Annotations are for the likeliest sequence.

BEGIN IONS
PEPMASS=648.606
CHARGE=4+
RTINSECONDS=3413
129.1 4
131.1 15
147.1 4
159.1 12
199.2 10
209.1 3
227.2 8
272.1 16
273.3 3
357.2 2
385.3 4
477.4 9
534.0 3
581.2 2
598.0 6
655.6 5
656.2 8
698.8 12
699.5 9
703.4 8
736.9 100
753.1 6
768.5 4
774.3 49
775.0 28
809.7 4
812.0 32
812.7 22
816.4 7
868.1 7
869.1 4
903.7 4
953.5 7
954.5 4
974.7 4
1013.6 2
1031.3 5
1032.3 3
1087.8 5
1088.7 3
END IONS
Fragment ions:
y1+ +K: 147.1
y6+: 703.4
y7+ +L: 816.4
y8+ +H: 953.5
y8++: 477.4
y9++ +I: 534.0
y10++ +K: 598.0
y11++ +D: 655.6
y17+++: 698.8
y18+++ +I: 736.9
y19+++ +I: 774.3
y20+++ +L: 812.0
b2+ +SA: 159.1
b3+ +L: 272.1
b4+ +I: 385.3
b12++: 699.5
y1-H2O+: 129.1
a4+: 357.2
y8+ M+1: 954.5
Putative peptide: SALIIEQRELEDKIHLGEEQLK [99%]
Mods: none
Elemental formula: C113H191N31O38
Intensity explained: 66%
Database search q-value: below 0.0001
Species: Mus musculus

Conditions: The sample is from Mus musculus. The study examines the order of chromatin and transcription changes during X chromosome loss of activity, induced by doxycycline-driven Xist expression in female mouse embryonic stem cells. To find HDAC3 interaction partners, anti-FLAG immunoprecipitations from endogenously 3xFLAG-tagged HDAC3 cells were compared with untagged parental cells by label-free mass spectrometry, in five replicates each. Sample conditions: strain: TX1072 female embryonic stem cell line or derived clone; material: embryonic stem cell nuclear extract; extract: anti-FLAG immunoprecipitation, on-bead digest. Proteolysis: trypsin. Fragmentation: HCD; instrument: Orbitrap Fusion. Fragment masses are of low resolution, good to about 0.5 m/z.